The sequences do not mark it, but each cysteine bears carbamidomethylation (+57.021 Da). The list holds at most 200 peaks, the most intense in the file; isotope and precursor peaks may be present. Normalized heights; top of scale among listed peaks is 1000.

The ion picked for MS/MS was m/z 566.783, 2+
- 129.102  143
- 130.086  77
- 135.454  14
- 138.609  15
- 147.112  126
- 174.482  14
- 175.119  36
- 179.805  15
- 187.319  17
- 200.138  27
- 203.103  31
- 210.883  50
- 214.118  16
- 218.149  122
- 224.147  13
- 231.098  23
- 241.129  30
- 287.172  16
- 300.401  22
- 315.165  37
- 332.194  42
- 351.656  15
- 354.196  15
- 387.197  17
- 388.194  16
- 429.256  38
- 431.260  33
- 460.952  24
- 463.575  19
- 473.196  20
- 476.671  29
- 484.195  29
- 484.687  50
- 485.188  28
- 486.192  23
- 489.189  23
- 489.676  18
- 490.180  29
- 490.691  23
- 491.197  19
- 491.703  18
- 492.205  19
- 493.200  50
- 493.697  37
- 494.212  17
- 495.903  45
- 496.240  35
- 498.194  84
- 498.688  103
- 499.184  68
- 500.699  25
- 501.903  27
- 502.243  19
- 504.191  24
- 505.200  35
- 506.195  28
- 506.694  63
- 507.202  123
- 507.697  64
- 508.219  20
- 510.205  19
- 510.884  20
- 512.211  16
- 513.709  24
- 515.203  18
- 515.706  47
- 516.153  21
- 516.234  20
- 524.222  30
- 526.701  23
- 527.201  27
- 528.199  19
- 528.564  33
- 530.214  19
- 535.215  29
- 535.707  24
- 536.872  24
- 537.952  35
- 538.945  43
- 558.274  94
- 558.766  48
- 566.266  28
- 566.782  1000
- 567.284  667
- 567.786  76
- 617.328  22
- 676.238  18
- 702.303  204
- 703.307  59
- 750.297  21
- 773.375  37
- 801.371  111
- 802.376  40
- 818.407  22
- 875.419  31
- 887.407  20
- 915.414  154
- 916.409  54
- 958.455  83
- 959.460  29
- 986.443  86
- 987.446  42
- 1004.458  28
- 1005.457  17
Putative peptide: TREEGEVNAK, almost certain
Calculated monoisotopic mass: 1131.5520 Da
Matched intensity: 57%
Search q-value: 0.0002
Source protein: Translation initiation factor IF-2, chloroplastic (At1g17220, Q9SHI1)
Location: 240-249
Measured neutral mass: 1131.551 Da
Order taken from the database: T1-E3, G5-E6
Assignments: 129.10 (y(1)-H2O) | 130.09 (y(1)-NH3) | 147.11 (y(1)) | 200.14 (y(2)-H2O) | 218.15 (y(2)) | 241.13 (b(2)-NH3) | 315.17 (y(3)-NH3) | 332.19 (y(3)) | 351.66 (b(6)++) | 387.20 (b(3)) | 431.26 (y(4)) | 516.23 (b(4)) | 566.78 (prec++) | 567.28 (prec++ isotope) | 567.79 (prec++ 2nd isotope) | 617.33 (y(6)) | 702.30 (b(6)) | 703.31 (b(6) isotope) | 773.38 (a(7)) | 801.37 (b(7)) | 802.38 (b(7) isotope) | 915.41 (b(8)) | 958.46 (a(9)) | 959.46 (a(9) isotope) | 986.44 (b(9)) | 987.45 (b(9) isotope)

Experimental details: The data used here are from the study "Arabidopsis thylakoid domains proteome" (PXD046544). Sampled organism(s): Arabidopsis thaliana. Experimental condition: strain: Col-0; genotype: wild type; material: thylakoid stroma lamellae fraction. Proteins were subjected to digestion with trypsin. Instrument and fragmentation method: Q Exactive, HCD.